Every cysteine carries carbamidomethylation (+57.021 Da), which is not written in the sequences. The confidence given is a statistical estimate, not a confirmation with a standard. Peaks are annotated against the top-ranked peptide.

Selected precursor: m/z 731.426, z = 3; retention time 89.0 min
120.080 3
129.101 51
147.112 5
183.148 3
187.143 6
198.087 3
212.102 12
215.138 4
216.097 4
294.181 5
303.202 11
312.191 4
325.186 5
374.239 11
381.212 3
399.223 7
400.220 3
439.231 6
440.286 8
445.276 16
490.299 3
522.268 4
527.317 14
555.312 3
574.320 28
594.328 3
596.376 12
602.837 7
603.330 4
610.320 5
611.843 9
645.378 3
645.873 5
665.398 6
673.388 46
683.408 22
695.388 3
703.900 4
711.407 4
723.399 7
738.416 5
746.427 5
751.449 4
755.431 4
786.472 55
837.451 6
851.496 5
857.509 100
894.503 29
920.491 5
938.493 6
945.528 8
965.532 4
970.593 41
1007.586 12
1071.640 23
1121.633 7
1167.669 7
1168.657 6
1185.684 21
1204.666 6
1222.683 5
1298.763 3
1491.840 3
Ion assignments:
y1+ +K: 147.112
y3+ +GV: 303.202
y4+ +A: 374.239
y5+ +A: 445.276
y6+ +E: 574.320
y7+ +V: 673.388
y8+ +L: 786.472
y9+ +A: 857.509
y10+ +L: 970.593
y11+ +T: 1071.640
y12+ +N: 1185.684
y13+ +L: 1298.763
y15++ +PN: 755.431
b6+: 596.376
b7+ +S: 683.408
b9+ +PN: 894.503
b10+ +L: 1007.586
b11+ +N: 1121.633
b12+ +T: 1222.683
b12++: 611.843
b14++ +LA: 703.900
y11-H2O++: 527.317
y12-H2O+: 1167.669
y12-NH3+: 1168.657
y15-H2O+: 1491.840
y15-H2O++: 746.427
b7-H2O+: 665.398
b12-H2O+: 1204.666
b12-H2O++: 602.837
b12-NH3++: 603.330
b14-NH3++: 695.388
b20-NH3++: 965.532
a2+: 129.101
TL-CO internal: 187.143
NT-H2O internal: 198.087
PN internal: 212.102
TL internal: 215.138
NT internal: 216.097
PTL-H2O internal: 294.181
PTL internal: 312.191
PNL internal: 325.186
PTLS internal: 399.223
NTLA internal: 400.220
PNLN internal: 439.231
KPTL internal: 440.286
PTLSPN internal: 610.320
Possible sequences:
  GVKPTLSPNLNTLALVEAAGVK (0.99)
Monoisotopic mass: 2191.2576 Da; Bonds covered: 14 of 21; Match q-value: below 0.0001; Protein: 7-hydroxymethyl chlorophyll a reductase, chloroplastic (KIW84_063495, A0A9D4W7U2); Residues: 169-190; Protein's organism: Pisum sativum; Order not fixed by the main ion series: G1-L6, P8-N9, G20-V21

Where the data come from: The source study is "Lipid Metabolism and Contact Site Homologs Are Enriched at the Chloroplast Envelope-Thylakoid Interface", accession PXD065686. The biological material was derived from Lathyrus oleraceus. Experimental condition: material: chloroplast membrane fraction; extract: sucrose gradient membrane fraction, in-gel tryptic digest. The proteins had been digested by trypsin. Instrument: Orbitrap Eclipse.